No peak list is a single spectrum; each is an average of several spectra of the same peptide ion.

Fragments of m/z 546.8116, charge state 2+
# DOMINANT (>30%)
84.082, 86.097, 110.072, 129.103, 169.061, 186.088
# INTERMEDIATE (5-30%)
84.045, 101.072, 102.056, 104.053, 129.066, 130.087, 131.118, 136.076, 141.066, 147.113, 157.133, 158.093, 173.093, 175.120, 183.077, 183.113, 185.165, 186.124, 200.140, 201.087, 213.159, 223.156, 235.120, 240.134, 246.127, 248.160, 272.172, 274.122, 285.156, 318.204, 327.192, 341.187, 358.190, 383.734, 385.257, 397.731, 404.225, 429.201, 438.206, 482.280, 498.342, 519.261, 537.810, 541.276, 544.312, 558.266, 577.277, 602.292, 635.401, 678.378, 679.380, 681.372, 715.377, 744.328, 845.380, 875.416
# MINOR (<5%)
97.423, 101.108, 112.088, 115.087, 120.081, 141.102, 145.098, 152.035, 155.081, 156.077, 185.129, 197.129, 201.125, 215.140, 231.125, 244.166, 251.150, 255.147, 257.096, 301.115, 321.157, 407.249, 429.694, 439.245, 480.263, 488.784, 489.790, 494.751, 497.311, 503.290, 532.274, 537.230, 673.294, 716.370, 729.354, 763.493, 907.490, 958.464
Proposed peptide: EAEKHLLPR, 99%
Chemical formula: C48H81N15O14 | Matched intensity: 31% | Bonds covered: 7 of 8 | Order not fixed by the main ion series: E1-A2
Assigned peaks: 84.045: immonium E-H2O | 84.082: immonium K-NH3 | 86.097: immonium L/I | 101.108: immonium K | 102.056: a1 | 110.072: immonium H | 112.088: immonium R-NH3 | 158.093: y1-NH3 | 173.093: a2 | 175.120: y1 | 183.077: b2-H2O | 201.087: b2 | 255.147: y2-NH3 | 272.172: y2 | 318.204: y5²⁺ | 385.257: y3 | 498.342: y4 | 537.810: precursor-H2O²⁺ | 577.277: b5-H2O | 635.401: y5 | 763.493: y6

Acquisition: Organism: Escherichia coli. The data were collected using HCD fragmentation.